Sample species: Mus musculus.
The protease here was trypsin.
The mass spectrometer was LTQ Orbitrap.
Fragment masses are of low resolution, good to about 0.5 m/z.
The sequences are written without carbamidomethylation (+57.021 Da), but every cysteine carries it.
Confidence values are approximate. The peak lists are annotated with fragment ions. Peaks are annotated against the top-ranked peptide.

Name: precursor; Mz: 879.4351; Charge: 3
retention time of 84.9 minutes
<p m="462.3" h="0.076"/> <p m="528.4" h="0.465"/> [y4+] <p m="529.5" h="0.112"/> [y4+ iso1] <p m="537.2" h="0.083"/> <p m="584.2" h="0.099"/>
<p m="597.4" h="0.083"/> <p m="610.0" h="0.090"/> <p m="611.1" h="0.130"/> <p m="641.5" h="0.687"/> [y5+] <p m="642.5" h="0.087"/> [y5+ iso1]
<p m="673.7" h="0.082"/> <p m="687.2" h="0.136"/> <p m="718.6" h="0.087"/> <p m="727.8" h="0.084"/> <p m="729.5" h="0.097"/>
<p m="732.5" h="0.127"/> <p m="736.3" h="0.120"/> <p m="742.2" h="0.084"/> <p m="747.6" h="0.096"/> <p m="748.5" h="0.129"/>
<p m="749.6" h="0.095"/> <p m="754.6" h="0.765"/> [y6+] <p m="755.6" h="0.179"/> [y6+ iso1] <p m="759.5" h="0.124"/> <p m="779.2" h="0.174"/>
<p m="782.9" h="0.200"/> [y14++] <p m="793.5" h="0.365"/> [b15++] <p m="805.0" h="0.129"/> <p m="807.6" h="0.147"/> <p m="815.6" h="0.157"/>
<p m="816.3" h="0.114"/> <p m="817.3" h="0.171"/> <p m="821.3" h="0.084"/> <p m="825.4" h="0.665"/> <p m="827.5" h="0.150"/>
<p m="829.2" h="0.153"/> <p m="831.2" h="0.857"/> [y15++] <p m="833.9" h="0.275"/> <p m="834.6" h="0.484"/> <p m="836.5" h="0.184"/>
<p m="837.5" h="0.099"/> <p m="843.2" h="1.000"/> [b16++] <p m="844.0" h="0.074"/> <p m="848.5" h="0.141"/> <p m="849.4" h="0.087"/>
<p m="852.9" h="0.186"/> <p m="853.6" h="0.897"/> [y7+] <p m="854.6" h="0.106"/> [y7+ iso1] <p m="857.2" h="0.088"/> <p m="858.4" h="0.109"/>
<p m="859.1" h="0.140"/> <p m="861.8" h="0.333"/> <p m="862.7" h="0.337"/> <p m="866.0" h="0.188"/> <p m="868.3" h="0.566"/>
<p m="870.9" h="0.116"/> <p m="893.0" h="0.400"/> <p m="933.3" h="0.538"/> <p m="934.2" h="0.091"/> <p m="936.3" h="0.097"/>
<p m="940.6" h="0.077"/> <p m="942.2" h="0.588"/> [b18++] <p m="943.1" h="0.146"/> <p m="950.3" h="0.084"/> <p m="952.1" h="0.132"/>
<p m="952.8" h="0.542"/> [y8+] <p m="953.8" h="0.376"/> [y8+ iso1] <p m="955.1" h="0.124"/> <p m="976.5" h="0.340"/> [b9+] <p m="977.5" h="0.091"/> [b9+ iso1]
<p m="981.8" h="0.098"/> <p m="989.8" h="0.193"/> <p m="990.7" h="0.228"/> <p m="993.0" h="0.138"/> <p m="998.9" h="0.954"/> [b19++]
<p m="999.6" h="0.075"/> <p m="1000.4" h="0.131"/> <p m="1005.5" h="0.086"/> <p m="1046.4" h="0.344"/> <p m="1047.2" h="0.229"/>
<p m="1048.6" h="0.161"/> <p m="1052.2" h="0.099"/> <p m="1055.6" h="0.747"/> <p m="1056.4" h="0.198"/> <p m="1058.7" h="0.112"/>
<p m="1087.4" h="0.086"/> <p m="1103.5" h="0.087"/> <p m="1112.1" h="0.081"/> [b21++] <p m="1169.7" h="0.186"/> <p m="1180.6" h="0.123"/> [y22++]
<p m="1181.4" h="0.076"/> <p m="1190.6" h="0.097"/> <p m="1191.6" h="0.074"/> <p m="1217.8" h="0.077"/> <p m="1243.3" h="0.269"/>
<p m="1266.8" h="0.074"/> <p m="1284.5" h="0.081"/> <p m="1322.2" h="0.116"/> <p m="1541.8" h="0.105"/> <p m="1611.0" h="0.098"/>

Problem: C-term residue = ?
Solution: Lysine, symbol K.

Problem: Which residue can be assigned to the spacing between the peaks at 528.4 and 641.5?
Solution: Observed 113.1, residue mass 113.1, matched to leucine or isoleucine (L/I).

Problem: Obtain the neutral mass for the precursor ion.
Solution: The value is 2635.283 Da, the product of (m/z − 1.00728) and 3.

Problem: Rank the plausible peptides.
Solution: IYSHDGTDSPPDANDVVVILNNFK(+6)
Match probability: 0.99